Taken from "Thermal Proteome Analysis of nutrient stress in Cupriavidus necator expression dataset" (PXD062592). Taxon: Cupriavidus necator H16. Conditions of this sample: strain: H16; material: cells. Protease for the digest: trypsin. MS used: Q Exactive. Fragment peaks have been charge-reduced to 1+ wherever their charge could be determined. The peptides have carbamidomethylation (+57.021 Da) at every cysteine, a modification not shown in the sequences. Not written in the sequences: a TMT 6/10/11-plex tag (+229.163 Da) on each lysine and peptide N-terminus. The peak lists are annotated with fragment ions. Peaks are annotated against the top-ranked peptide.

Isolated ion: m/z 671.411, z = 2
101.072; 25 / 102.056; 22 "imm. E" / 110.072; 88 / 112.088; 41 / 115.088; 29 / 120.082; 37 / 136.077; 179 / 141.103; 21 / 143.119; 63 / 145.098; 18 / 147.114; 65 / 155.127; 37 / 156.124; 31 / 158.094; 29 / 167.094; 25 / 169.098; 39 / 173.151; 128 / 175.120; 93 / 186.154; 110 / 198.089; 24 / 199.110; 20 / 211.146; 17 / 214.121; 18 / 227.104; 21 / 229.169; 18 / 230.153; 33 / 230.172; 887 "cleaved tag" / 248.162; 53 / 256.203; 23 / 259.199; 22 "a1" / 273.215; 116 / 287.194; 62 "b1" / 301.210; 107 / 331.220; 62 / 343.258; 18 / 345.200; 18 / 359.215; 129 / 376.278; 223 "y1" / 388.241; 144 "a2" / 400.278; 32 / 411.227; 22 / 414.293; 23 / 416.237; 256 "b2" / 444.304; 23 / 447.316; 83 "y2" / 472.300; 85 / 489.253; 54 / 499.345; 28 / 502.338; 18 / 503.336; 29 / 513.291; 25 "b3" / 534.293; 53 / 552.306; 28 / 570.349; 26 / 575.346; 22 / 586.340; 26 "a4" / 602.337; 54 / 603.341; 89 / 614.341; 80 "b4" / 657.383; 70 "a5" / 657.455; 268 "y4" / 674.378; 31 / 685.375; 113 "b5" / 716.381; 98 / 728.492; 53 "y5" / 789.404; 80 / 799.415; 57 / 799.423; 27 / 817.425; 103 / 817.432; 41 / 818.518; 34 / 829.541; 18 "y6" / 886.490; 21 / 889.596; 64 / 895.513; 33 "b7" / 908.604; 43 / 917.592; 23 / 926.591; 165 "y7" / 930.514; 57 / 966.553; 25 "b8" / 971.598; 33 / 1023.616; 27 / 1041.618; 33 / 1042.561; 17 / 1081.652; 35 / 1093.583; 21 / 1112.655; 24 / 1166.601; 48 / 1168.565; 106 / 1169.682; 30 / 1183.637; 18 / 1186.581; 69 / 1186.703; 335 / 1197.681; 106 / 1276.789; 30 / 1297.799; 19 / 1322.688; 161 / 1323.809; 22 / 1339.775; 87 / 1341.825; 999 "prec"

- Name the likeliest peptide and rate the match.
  {"GEPTAPLAK": "near certain"}

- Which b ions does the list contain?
  b1, b2, b3, b4, b5, b7 and b8.

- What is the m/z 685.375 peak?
  m/z 685.375 corresponds to b5, i.e. the first 5 residues (GEPTA), charge 1+.

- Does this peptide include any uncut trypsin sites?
  None.